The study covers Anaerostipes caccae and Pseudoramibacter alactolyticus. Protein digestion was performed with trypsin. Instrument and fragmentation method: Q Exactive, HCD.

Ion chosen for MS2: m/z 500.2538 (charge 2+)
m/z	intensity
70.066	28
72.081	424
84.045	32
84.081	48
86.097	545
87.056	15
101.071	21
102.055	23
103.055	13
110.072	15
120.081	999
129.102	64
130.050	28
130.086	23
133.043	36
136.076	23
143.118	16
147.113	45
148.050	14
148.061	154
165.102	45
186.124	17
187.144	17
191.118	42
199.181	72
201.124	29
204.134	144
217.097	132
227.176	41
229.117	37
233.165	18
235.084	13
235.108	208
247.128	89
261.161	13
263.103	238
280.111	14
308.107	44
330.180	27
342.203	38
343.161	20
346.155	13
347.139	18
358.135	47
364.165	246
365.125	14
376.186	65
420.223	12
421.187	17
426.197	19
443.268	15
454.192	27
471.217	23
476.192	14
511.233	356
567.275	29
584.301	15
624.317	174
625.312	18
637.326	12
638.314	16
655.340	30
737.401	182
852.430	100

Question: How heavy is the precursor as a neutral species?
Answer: Computed: 998.493 Da. Method: (m/z − 1.00728) × 2.

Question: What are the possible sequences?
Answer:
1. FDLIFC(cam)GK, confident

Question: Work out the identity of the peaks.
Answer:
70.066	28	n/a
72.081	424	n/a
84.045	32	n/a
84.081	48	immonium K-17
86.097	545	immonium L/I
87.056	15	n/a
101.071	21	n/a
102.055	23	n/a
103.055	13	n/a
110.072	15	n/a
120.081	999	immonium F
129.102	64	y1-18
130.050	28	n/a
130.086	23	y1-17
133.043	36	immonium C(cam)
136.076	23	n/a
143.118	16	n/a
147.113	45	y1
148.050	14	n/a
148.061	154	n/a
165.102	45	n/a
186.124	17	y2-18
187.144	17	n/a
191.118	42	n/a
199.181	72	internal LI-28
201.124	29	internal DL-28
204.134	144	y2
217.097	132	n/a
227.176	41	internal LI
229.117	37	internal DL
233.165	18	internal IF-28
235.084	13	n/a
235.108	208	a2
247.128	89	n/a
261.161	13	internal IF
263.103	238	b2
280.111	14	internal FC(cam)-28
308.107	44	internal FC(cam)
330.180	27	n/a
342.203	38	internal DLI
343.161	20	n/a
346.155	13	y3-18
347.139	18	y3-17
358.135	47	n/a
364.165	246	y3
365.125	14	internal FC(cam)G
376.186	65	b3
420.223	12	n/a
421.187	17	internal IFC(cam)
426.197	19	n/a
443.268	15	n/a
454.192	27	n/a
471.217	23	n/a
476.192	14	n/a
511.233	356	y4
567.275	29	n/a
584.301	15	n/a
624.317	174	y5
625.312	18	n/a
637.326	12	n/a
638.314	16	n/a
655.340	30	n/a
737.401	182	y6
852.430	100	y7

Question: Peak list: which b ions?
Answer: b2 and b3.

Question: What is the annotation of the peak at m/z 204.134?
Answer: Assignment for m/z 204.134: y2, i.e. the last 2 residues (GK), charge 1+.